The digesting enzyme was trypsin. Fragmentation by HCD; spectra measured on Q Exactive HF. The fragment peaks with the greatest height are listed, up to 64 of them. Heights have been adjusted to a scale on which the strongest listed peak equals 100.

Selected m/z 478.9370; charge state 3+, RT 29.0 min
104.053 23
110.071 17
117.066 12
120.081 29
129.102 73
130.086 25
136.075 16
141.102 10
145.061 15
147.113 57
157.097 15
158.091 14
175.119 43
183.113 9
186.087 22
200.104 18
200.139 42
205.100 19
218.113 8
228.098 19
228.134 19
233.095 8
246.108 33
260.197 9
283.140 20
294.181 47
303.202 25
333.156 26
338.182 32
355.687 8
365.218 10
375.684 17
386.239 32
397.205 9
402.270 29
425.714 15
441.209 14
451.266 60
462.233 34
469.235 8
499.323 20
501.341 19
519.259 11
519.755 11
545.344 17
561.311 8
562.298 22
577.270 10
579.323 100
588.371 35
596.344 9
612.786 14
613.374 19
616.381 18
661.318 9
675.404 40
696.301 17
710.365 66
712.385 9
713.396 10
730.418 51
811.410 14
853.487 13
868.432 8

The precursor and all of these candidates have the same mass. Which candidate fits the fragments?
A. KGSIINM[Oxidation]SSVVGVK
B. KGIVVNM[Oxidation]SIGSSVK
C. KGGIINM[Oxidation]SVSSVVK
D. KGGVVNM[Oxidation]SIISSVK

Select A (KGSIINM[Oxidation]SSVVGVK).

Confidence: 99%
Explained peaks: y1 +K (147.113), y3 +GV (303.202), y4 +V (402.270), y5 +V (501.341), y6 +S (588.371), y7 +S (675.404), b4 (386.239), b5 +I (499.323), y1-H2O (129.102), y1-NH3 (130.086), b6-NH3 (596.344), immonium M (104.053)
Probably co-isolated: SGTMQLYR, charge 2, m/z 478.24; its peaks: b2 (145.061), y1 (175.119), b3 (246.108), y2 (338.182), y3 (451.266), y4 (579.323), y5 (710.365), y6 (811.410), y7 (868.432)